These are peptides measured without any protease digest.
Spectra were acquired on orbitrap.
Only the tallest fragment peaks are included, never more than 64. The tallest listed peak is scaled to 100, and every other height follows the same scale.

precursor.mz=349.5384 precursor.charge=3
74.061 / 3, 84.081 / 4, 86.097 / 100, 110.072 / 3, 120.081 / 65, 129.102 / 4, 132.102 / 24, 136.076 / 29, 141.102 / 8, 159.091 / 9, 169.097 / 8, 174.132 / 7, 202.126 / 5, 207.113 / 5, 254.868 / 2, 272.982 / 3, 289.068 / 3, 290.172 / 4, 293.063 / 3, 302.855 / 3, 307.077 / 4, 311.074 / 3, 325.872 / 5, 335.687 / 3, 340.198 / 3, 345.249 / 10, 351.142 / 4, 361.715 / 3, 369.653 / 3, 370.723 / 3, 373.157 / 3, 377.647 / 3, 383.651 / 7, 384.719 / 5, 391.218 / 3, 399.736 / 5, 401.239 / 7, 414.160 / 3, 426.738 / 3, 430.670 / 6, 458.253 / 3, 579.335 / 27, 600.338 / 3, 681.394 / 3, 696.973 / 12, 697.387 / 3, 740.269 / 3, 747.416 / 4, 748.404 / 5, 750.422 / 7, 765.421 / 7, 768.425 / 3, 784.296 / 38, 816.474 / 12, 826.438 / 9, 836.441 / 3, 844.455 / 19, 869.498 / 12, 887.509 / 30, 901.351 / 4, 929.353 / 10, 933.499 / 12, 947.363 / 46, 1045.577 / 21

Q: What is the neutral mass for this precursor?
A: Evaluating 3 × (m/z − 1.00728) gives 1045.593 Da.

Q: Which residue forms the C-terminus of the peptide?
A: Leucine or isoleucine (L/I).

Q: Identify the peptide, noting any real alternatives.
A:
- APKRDLSFL (prob. 0.95)

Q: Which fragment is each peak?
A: 132.102 (y1) | 750.422 (y6) | 169.097 (b2) | 681.394 (b6) | 768.425 (b7) | 384.719 (b7++) | 458.253 (b8++) | 141.102 (a2) | 84.081 (imm. K-NH3) | 86.097 (imm. L/I) | 120.081 (imm. F)

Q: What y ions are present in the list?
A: y1 and y6.

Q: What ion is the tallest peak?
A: Ion imm. L/I is the peak at m/z 86.097: the immonium ion of leucine or isoleucine.